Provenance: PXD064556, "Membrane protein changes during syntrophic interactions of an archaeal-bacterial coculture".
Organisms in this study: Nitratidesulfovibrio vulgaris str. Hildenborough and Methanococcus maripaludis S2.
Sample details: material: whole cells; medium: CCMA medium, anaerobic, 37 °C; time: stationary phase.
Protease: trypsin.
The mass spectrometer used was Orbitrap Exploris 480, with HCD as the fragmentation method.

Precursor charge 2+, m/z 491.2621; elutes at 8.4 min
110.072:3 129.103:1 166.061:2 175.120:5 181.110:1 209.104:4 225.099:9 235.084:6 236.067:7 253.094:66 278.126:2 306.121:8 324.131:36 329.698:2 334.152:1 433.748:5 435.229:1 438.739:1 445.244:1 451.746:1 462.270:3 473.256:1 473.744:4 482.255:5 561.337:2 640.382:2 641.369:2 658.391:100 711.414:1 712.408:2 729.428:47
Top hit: DHAPVTSVR, 99%
PTMs: none | Chemical formula: C41H68N14O14 | Order not shown by the fragments: T6-V8
Identified fragments: imm H at 110.072, y1 at 175.120, internal-HA-CO at 181.110, internal-HA at 209.104, a2 at 225.099, b2-H2O at 235.084, b2 at 253.094, b3-H2O at 306.121, b3 at 324.131, y6++ at 329.698, y8++ at 433.748, y4-NH3 at 445.244, y4 at 462.270, precursor-H2O++ at 482.255, y5 at 561.337, y6-H2O at 640.382, y6-NH3 at 641.369, y6 at 658.391, y7-H2O at 711.414, y7-NH3 at 712.408, y7 at 729.428